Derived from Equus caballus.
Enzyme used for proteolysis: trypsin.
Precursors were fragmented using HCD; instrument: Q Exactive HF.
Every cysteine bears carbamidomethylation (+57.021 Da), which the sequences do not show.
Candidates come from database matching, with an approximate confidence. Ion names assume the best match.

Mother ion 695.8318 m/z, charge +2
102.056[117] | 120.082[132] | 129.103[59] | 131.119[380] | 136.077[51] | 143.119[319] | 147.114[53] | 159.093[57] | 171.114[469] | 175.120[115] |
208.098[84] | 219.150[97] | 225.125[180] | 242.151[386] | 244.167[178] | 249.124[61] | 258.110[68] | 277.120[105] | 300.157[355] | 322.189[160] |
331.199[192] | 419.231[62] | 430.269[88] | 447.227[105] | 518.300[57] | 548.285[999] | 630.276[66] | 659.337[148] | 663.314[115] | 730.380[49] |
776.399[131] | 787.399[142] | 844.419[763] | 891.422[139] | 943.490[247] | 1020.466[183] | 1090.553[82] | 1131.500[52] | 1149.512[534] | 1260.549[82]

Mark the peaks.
[(175.120, "y1 +R"), (322.189, "y2 +F"), (548.285, "y4 +PE"), (663.314, "y5 +D"), (776.399, "y6 +L"), (891.422, "y7 +D"), (1020.466, "y8 +E"), (1149.512, "y9 +E"), (242.151, "b2 +LQ"), (1131.500, "y9-H2O"), (1260.549, "y10-NH3"), (225.125, "b2-NH3"), (249.124, "EF-CO internal"), (258.110, "QE internal"), (277.120, "EF internal"), (102.056, "Imm-E"), (120.082, "Imm-F")]

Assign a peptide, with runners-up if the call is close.
LQEEDLDPEFR 0.99

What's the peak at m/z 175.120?
Peak at m/z 175.120, assigned y1: the last residue (R), charge 1+.

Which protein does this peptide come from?
Guanylate binding protein 1 (GBP1, F7D8W6), residues 251 to 261.

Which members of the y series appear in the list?
y1, y2, y4, y5, y6, y7, y8 and y9.

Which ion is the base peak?
The peak at m/z 548.285 is assigned to y4, which represents the last 4 residues (PEFR), charge 1+.